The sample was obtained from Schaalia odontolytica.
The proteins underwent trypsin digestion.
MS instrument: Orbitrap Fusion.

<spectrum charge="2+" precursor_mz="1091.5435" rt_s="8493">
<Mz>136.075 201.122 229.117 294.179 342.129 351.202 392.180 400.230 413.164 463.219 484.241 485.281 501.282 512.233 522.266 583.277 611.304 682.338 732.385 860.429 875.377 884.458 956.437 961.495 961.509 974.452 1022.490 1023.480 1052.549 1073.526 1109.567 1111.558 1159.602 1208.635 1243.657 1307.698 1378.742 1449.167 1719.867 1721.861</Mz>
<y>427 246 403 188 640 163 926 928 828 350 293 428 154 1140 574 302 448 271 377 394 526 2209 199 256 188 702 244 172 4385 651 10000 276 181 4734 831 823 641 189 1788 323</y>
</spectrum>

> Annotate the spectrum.
400.230 is y(4), 501.282 is y(5), 884.458 is y(9), 1052.549 is y(11), 1109.567 is y(12), 1208.635 is y(13), 1307.698 is y(14), 1378.742 is y(15), 1719.867 is y(18), 860.429 is y(18)^2+, 229.117 is b(2), 392.180 is b(3), 463.219 is b(4), 875.377 is b(8), 974.452 is b(9), 1073.526 is b(10), 956.437 is b(9)-18, 201.122 is a(2), 342.129 is int(PDE), 413.164 is int(APDE), 512.233 is int(PDEAV), 611.304 is int(PDEAVV), 136.075 is imm(Y)

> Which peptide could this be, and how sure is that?
* DIYAPDEAVVGPAPQSATPAGR | 99%

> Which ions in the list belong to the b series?
b2, b3, b4, b8, b9 and b10.

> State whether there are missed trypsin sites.
Missed sites: 0.

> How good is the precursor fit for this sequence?
The calculated m/z equals 1091.5424; accordingly, the error equals +1.0 ppm.

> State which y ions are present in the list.
y4, y5, y9, y11, y12, y13, y14, y15 and y18.